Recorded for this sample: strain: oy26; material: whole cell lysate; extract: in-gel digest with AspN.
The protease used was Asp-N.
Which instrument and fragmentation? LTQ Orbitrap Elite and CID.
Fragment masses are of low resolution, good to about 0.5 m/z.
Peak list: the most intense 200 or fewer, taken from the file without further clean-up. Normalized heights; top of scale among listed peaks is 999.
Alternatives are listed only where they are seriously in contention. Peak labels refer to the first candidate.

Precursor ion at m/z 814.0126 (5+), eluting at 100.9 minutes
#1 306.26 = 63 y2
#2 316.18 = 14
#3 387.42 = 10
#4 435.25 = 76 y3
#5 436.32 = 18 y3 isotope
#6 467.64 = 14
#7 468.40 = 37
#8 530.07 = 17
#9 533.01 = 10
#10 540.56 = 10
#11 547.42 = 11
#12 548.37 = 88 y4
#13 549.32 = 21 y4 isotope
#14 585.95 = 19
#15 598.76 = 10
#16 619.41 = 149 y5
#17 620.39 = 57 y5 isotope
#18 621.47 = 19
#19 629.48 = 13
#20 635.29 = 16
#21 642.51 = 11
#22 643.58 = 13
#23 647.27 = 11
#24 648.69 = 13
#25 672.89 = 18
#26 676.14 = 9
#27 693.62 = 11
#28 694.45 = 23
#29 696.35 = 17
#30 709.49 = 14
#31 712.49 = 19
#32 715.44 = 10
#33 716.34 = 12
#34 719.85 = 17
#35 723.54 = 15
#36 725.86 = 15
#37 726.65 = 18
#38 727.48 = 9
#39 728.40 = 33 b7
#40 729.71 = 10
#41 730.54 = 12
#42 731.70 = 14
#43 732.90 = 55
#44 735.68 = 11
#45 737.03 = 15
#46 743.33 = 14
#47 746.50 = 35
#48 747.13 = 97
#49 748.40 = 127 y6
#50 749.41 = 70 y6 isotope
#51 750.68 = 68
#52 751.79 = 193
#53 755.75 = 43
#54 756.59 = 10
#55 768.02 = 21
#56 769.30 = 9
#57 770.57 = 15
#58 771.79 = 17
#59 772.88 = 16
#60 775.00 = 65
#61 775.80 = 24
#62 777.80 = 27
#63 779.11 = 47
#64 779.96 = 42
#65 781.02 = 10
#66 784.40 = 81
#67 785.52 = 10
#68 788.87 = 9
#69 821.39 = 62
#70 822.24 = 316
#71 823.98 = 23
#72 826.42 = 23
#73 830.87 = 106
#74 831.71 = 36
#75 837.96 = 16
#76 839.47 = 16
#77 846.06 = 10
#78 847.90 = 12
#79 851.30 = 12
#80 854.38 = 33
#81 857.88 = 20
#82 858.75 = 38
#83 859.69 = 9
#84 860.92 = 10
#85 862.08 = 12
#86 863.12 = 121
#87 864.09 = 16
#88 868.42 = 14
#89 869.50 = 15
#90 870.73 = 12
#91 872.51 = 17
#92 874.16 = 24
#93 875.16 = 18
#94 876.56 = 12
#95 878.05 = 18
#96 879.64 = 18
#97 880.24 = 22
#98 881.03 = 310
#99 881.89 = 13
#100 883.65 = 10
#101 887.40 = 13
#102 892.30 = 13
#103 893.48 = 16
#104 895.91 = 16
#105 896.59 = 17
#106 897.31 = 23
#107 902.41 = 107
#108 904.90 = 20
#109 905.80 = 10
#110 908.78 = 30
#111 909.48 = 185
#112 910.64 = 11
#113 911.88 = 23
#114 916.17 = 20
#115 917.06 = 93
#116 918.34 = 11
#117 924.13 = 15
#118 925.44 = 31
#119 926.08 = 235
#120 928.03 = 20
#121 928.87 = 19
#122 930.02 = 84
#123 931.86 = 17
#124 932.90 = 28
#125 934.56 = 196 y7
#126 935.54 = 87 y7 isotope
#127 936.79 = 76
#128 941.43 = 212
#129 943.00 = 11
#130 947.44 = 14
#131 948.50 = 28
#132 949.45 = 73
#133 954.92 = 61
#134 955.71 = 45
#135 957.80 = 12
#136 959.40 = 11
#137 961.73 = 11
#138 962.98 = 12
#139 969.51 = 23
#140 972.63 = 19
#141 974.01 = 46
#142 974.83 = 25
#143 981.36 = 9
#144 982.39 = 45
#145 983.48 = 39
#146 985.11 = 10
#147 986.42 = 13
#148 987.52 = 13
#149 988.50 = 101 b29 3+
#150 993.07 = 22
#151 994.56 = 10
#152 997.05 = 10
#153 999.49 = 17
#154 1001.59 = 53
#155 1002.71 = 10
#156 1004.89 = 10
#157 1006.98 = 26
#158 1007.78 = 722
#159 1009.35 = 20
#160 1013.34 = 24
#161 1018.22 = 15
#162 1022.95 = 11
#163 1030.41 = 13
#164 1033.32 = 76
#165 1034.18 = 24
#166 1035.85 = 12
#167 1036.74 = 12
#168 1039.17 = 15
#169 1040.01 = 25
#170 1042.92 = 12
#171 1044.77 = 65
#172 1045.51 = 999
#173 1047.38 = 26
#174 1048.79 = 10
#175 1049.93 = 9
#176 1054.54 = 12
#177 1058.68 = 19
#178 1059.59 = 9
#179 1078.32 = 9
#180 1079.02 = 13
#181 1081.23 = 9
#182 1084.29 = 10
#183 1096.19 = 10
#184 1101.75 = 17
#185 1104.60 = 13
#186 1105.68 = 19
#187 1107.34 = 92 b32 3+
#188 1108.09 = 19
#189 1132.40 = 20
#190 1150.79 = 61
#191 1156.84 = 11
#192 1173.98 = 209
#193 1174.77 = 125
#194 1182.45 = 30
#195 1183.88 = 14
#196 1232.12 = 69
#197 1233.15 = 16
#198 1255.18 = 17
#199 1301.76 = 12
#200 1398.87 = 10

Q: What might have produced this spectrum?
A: DSRGNPTVEVDLTTETGIHRAIVPSGASTGIWEALEMR
Conf.: confident, 98%
Alternative assignments: n/a

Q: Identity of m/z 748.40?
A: The ion y6 gives the peak at m/z 748.40; it corresponds to the last 6 residues (EALEMR), charge 1+.